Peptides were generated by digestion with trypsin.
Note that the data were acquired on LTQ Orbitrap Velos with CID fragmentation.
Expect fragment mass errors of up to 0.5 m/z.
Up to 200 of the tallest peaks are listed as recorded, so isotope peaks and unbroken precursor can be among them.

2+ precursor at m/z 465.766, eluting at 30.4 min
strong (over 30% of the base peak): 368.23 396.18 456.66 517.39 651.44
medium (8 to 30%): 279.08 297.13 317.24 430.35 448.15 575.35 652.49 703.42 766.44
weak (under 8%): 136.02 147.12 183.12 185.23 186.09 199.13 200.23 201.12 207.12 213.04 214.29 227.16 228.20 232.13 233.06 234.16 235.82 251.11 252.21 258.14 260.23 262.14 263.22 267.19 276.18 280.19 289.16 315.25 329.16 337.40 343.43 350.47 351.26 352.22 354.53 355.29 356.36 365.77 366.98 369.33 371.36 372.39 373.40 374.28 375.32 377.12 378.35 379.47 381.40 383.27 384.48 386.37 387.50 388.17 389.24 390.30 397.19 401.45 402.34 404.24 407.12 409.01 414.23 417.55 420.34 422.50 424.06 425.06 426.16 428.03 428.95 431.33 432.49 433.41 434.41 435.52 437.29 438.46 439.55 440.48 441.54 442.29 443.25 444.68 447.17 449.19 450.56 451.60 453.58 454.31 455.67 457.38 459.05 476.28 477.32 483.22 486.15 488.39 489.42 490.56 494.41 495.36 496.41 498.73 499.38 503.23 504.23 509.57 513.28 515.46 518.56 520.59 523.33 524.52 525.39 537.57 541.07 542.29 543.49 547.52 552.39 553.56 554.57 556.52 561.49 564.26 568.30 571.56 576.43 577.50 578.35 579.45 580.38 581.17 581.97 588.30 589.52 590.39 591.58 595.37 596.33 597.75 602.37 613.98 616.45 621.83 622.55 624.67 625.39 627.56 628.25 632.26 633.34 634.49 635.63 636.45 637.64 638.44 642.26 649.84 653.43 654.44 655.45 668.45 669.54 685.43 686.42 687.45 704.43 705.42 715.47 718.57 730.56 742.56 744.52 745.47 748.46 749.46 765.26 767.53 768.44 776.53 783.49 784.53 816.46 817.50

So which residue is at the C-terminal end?
Lysine, i.e. K.

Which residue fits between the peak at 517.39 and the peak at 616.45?
Gap: 99.06 | Match: valine (V) | Residue mass: 99.07

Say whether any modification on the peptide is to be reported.
No, none to report.

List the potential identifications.
1) EANVSLGLK: 0.99

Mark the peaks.
517.39 (y5), 396.18 (b4-18), 456.66 (precursor-18^2), 766.44 (b8-18), 317.24 (y3), 430.35 (y4), 297.13 (b3-18), 616.45 (y6), 730.56 (y7), 365.77 (y7^2), 483.22 (b5-18), 147.12 (y1), 518.56 (y5+i), 596.33 (b6-18), 414.23 (b4), 431.33 (y4+i), 397.19 (b4-18+i)